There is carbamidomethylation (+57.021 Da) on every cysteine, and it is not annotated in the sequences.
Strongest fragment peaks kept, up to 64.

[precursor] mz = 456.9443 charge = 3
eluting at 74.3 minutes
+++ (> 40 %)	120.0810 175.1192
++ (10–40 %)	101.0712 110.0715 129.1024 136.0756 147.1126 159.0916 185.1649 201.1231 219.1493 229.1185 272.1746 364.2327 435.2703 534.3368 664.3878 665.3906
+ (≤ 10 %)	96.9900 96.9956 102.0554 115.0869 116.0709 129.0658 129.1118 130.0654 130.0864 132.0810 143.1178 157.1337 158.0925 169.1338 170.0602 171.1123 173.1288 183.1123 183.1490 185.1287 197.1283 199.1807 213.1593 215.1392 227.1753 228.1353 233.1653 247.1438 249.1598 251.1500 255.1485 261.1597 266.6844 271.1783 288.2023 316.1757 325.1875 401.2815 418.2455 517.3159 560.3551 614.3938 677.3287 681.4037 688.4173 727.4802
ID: LIHPVQFVFLR (prob. 99%)
Formula: C68H105N17O13
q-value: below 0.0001
Protein's organism: Homo sapiens
Measured neutral mass: 1367.811 Da
Order not fixed by the main ion series: P4-V5
Fragment matches: 175.1192 y1 | 288.2023 y2 | 435.2703 y3 | 534.3368 y4 | 681.4037 y5 | 227.1753 b2 | 364.2327 b3 | 560.3551 b5 | 688.4173 b6 | 418.2455 b7^2+ | 158.0925 y1-NH3 | 271.1783 y2-NH3 | 517.3159 y4-NH3 | 664.3878 y5-NH3 | 199.1807 a2 | 169.1338 internal PV-CO | 197.1283 internal PV | 219.1493 internal FV-CO | 228.1353 internal VQ | 233.1653 internal FL-CO | 247.1438 internal FV | 251.1500 internal IH | 261.1597 internal FL | 325.1875 internal PVQ | 101.0712 imm(Q) | 110.0715 imm(H) | 120.0810 imm(F) | 129.1118 imm(R)

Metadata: The specimen is from Homo sapiens. Recorded for this sample: strain: UM-UC-3; material: cultured cells; genotype: empty vector control; health: urothelial carcinoma; medium: DMEM GlutaMAX with 10% fetal calf serum. Protease used: trypsin. MS2 spectra: HCD, acquired on Q Exactive.